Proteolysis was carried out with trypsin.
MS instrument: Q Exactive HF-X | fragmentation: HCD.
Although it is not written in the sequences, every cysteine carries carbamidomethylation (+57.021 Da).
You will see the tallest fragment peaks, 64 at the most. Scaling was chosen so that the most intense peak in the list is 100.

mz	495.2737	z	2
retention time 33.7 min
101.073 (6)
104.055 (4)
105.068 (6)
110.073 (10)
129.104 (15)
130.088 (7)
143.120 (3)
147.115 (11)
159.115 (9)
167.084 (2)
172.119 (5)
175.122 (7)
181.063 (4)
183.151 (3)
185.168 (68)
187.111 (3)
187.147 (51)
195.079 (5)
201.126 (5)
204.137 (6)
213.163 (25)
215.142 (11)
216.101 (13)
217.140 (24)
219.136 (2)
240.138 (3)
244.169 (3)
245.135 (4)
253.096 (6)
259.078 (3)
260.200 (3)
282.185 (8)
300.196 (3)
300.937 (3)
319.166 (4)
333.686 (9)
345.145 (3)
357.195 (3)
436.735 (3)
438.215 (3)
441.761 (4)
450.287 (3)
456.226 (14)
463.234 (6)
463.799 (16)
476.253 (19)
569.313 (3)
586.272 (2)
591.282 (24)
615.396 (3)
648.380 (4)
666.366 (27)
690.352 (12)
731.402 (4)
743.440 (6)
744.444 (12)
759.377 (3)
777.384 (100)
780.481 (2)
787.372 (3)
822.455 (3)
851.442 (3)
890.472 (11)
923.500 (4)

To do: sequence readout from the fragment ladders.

From precursor m/z 495.2737 and charge 2+, the neutral mass comes to 988.533 Da.

y series, read from the C-terminus, starting from water plus a proton (19.018):
y1 175.122: +156.104 = R
y? 476.253: +301.131 = an unresolved gap
y? 591.282: +115.029 = D
y? 690.352: +99.070 = V
y? 777.384: +87.032 = S
y? 890.472: +113.088 = L/I
Beyond the last y ion, up to the whole peptide (MH+): 99.07 = V

The b series goes from the N-terminus, and its starting value is a proton (1.007):
b2 213.163: +212.156 = perhaps L/I + V (order unknown)
b3 300.196: +87.033 = S

Putting the steps together: VLSVD[gap 301.131]R. This is not a full sequence. L = Leu or Ile.

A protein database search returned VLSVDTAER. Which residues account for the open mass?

The gap of 301.131 is TAE, calculated 301.127.
Whole peptide: calculated 988.519 Da, measured 988.533.

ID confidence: firm
Fragment matches: 159.115 [int SV-CO], 175.122 [y1], 185.168 [a2], 187.111 [int SV], 201.126 [int LS], 213.163 [b2], 282.185 [b3-H2O], 300.196 [b3], 357.195 [y3-H2O], 436.735 [y8-H2O(2+)], 476.253 [y4], 591.282 [y5], 690.352 [y6], 759.377 [y7-H2O], 777.384 [y7], 890.472 [y8]